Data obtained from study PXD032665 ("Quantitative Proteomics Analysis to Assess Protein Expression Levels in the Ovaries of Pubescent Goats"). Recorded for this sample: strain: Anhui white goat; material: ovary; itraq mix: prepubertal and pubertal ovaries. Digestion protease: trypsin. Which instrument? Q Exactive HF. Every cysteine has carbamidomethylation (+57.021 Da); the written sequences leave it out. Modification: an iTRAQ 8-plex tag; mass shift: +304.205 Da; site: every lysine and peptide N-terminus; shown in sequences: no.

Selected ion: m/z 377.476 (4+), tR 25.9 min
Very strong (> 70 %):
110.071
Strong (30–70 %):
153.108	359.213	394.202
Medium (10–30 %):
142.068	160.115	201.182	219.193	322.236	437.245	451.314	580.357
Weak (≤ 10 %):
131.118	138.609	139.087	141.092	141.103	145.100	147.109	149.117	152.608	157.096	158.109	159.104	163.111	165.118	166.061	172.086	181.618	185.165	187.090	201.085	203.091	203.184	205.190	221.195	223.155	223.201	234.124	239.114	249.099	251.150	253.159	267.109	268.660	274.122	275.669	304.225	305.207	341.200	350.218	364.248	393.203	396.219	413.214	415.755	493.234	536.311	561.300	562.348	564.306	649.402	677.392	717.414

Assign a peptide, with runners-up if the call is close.
LCVLHEK
ID confidence: 0.90

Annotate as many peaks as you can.
451.314 = y1, 580.357 = y2, 717.414 = y3, 359.213 = y3^2, 415.755 = y4^2, 677.392 = b3, 562.348 = y2-18, 649.402 = a3, 350.218 = int. VLH, 110.071 = imm. H

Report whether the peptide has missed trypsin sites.
It has none.